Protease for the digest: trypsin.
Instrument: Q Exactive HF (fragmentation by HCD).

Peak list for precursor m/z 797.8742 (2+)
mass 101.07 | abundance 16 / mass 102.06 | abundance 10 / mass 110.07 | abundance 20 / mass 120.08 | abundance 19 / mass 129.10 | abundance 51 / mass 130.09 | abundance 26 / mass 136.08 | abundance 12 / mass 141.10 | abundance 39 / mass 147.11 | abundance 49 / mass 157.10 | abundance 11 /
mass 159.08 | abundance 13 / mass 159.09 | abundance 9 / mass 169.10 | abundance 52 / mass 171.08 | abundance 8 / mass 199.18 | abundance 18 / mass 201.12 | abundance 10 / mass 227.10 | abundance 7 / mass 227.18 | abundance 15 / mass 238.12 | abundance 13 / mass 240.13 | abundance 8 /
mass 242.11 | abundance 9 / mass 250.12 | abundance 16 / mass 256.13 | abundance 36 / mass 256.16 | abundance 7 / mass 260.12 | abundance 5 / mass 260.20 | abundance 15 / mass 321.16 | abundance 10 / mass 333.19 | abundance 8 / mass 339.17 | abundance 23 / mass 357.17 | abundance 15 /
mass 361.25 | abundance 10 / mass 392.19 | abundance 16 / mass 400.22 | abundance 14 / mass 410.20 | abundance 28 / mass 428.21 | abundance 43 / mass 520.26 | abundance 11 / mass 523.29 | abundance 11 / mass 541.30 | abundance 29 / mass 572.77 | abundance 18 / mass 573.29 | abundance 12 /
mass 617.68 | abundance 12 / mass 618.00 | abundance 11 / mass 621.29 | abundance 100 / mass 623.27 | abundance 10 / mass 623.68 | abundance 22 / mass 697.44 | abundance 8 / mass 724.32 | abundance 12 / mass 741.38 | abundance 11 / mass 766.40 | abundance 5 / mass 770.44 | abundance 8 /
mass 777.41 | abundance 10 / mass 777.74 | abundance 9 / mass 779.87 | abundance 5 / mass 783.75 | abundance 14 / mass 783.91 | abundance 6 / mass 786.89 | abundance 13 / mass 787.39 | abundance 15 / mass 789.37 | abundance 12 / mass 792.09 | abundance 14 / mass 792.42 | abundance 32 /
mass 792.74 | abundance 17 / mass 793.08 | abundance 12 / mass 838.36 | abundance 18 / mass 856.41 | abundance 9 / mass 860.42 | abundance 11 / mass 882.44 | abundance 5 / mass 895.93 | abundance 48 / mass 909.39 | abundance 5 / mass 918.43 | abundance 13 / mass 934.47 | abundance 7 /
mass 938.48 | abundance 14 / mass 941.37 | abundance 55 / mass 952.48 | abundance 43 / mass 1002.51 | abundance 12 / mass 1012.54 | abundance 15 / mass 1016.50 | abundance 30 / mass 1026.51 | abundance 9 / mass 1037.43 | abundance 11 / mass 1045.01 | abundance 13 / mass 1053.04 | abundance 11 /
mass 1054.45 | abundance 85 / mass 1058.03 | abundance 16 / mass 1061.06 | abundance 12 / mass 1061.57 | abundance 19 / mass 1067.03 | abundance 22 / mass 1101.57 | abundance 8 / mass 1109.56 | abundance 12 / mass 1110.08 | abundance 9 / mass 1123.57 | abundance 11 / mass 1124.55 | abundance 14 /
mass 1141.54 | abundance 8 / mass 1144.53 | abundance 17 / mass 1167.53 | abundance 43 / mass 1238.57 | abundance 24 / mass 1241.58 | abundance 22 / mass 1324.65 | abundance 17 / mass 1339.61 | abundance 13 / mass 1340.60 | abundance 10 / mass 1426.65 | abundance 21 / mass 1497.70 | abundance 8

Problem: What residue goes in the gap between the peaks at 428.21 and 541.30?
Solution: The difference is 113.09, which corresponds to leucine or isoleucine (L/I), residue mass 113.08.

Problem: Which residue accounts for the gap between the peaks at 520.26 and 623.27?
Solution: That is a gap of 103.01, so it matches cysteine (C) (residue mass 103.01).

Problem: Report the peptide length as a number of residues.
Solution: The peptide has 16 residues.

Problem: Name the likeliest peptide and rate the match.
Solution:
1. PASTAILCNTCGNVCK (0.99)

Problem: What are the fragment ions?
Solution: 129.10 is y1-H2O, 130.09 is y1-NH3, 141.10 is a2, 147.11 is y1, 169.10 is b2, 238.12 is b3-H2O, 242.11 is int AST-H2O, 250.12 is y2, 256.13 is b3, 260.12 is int AST, 339.17 is b4-H2O, 357.17 is b4, 400.22 is a5, 410.20 is b5-H2O, 428.21 is b5, 520.26 is y5, 523.29 is b6-H2O, 541.30 is b6, 623.27 is y6, 724.32 is y7, 789.37 is p-NH3 2+, 838.36 is y8, 941.37 is y9, 1037.43 is y10-NH3, 1054.45 is y10, 1167.53 is y11, 1238.57 is y12, 1339.61 is y13, 1426.65 is y14, 1497.70 is y15

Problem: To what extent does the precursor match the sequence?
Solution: Error in ppm: +1.6 (calculated m/z 797.8729).

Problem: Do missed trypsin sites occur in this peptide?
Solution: It has none.

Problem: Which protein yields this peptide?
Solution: Actin-binding LIM protein 2 (Ablim2, Q8BL65), residues 17 to 32.